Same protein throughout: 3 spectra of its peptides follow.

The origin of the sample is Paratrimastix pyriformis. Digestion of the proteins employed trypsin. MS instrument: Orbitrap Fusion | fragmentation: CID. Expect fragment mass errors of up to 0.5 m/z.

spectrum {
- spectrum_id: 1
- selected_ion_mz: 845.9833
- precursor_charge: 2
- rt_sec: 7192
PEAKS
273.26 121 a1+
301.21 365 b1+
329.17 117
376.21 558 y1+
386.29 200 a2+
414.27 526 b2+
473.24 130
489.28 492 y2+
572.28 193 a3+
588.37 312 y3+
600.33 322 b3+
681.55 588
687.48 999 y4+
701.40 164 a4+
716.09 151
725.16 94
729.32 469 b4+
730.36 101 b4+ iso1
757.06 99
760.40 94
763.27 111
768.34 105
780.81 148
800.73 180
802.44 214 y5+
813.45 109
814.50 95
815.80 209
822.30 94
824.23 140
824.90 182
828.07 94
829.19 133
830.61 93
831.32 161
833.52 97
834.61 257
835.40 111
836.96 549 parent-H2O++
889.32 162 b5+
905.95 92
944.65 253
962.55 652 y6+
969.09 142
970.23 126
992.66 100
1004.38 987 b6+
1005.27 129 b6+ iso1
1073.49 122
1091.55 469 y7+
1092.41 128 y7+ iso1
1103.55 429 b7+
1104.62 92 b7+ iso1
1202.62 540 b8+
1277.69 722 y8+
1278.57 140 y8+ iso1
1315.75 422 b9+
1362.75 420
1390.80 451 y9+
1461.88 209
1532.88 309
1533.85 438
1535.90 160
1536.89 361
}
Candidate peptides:
1. [TMT6plex]-AIWEC[Carbamidomethyl]DVVLK[TMT6plex] | confident, 99%

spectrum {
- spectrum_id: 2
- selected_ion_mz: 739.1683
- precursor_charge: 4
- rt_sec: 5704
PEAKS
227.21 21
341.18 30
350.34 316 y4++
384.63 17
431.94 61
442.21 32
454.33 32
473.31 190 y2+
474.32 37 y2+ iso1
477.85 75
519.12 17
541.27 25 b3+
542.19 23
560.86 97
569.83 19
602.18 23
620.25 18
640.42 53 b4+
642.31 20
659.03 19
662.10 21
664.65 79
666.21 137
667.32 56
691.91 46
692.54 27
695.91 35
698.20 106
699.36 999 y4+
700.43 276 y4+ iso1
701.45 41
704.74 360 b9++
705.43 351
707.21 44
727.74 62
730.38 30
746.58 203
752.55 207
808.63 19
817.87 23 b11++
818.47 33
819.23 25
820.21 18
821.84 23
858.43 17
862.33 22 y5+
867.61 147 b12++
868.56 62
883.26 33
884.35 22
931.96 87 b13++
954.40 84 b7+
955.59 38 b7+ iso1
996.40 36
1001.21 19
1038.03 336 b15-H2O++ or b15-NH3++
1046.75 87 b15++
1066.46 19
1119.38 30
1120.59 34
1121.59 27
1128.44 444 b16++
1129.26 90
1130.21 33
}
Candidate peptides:
1. [TMT6plex]-TPLVQDAPK[TMT6plex]PEVQETYPEPK[TMT6plex] | confident, 99%

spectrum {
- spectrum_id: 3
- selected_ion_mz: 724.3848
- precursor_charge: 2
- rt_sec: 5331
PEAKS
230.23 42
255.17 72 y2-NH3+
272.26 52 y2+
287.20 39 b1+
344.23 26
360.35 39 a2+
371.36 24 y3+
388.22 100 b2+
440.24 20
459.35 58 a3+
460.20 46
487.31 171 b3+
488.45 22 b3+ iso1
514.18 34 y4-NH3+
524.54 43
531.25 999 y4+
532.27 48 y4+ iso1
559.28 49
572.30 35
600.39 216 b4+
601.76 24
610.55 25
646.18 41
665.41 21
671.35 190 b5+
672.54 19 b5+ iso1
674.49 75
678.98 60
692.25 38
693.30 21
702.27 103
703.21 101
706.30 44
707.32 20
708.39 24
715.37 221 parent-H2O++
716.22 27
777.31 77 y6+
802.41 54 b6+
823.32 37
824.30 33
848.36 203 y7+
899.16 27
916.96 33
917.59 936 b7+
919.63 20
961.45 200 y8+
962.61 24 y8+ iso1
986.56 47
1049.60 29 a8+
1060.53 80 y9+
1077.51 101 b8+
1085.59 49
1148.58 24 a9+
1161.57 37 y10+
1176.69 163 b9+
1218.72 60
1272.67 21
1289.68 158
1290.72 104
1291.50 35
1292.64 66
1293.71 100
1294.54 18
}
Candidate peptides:
1. [TMT6plex]-GTVIAMDC[Carbamidomethyl]VPR | confident, 99%

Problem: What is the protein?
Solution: NAD(P) transhydrogenase, mitochondrial (PAPYR_8461, B0F474).

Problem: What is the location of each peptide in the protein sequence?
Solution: TPLVQDAPKPEVQETYPEPK (515-534), AIWECDVVLK (597-606), GTVIAMDCVPR (651-661).

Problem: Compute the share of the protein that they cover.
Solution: The peptides include 41 of the 1151 residues of the protein (4%).